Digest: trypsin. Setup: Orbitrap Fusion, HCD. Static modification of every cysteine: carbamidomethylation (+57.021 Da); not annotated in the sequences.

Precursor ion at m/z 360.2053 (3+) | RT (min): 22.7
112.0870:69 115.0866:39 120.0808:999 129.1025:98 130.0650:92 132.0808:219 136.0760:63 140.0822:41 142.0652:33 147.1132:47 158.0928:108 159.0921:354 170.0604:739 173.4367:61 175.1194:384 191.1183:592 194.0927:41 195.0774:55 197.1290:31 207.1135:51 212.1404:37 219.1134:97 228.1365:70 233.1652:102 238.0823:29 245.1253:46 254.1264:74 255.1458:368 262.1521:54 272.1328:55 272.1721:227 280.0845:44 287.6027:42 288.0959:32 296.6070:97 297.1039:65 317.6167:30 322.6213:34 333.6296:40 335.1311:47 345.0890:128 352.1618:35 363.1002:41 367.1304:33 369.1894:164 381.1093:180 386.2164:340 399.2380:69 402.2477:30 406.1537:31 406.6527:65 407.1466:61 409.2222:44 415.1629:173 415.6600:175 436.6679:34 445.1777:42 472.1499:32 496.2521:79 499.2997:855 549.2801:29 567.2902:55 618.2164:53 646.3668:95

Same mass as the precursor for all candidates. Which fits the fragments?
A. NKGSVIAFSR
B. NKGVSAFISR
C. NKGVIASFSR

C, i.e. NKGVIASFSR.

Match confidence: 0.99
Peak labels:
120.08 immonium F
191.12 b_4-H2O++
175.12 y_1+
272.17 a_3+
158.09 y_1-NH3+
496.25 y_4+
399.24 b_4+
112.09 immonium R-NH3
567.29 y_5+
262.15 y_2+
245.13 y_2-NH3+
409.22 y_3+
549.28 y_5-H2O+